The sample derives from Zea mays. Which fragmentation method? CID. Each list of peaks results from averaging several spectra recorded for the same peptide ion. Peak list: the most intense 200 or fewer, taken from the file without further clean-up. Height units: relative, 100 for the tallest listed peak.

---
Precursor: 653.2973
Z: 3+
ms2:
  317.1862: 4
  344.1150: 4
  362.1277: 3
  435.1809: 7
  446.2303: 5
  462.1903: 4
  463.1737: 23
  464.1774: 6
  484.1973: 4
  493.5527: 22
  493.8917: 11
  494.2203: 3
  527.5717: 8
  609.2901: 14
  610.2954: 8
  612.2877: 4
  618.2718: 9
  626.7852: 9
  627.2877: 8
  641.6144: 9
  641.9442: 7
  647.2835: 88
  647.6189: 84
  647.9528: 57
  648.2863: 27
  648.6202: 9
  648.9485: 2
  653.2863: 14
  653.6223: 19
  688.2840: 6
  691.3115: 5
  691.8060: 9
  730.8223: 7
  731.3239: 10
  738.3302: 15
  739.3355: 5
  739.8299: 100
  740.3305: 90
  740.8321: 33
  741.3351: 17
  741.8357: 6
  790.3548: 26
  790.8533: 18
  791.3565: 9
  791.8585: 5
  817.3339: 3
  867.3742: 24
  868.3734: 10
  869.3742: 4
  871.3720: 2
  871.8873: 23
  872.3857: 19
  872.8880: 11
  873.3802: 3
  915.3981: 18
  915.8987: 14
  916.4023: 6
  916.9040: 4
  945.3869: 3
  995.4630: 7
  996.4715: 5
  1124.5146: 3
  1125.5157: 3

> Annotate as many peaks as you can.
y12 2+	739.8299
y12 2+ 13C	740.3305
parent-H2O 3+	647.2835
parent-H2O 3+ 13C	647.6189
parent-H2O 3+ 13C2	647.9528
y12 2+ 13C2	740.8321
parent-H2O 3+ 13C3	648.2863
y13 2+	790.3548
y7	867.3742
b4-NH3	463.1737
y14 2+	871.8873
y14 2+ 13C	872.3857
parent 3+ 13C	653.6223
y13 2+ 13C	790.8533
y15 2+	915.3981
internal PEQEKE	741.3351
y6	738.3302
parent 3+	653.2863
y15 2+ 13C	915.8987
y5	609.2901
y14 2+ 13C2	872.8880
y7 13C	868.3734
y12-NH3 2+	731.3239
y10 2+	626.7852
y13 2+ 13C2	791.3565
y10-NH3 2+	618.2718
y10 2+ 13C	627.2877
y5 13C	610.2954
y12-H2O 2+	730.8223
y8	995.4630
internal YEAA	435.1809
b4-NH3 13C	464.1774
y15 2+ 13C2	916.4023
b6-H2O	688.2840
y8 13C	996.4715
y4	446.2303
y6 13C	739.3355
y13 2+ 13C3	791.8585
y11 2+	691.3115
y7 13C2	869.3742
b4-H2O	462.1903
internal PEQE	484.1973
y3	317.1862
y15 2+ 13C3	916.9040
internal PEQEK	612.2877
y9 13C	1125.5157
b8-H2O	945.3869
b3-NH3	362.1277
y9	1124.5146
b7-NH3	817.3339
y14 2+ 13C3	873.3802

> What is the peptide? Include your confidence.
QSYTPEQEKEEYEAAR
How sure: 0.99

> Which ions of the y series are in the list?
y3, y4, y5, y6, y7, y8, y9, y10, y11, y12, y13, y14 and y15.

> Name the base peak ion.
Ion y12 2+ is the peak at m/z 739.8299: the last 12 residues (PEQEKEEYEAAR), charge 2+.

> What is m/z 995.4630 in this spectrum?
The peak at m/z 995.4630 is assigned to y8, which represents the last 8 residues (KEEYEAAR), charge 1+.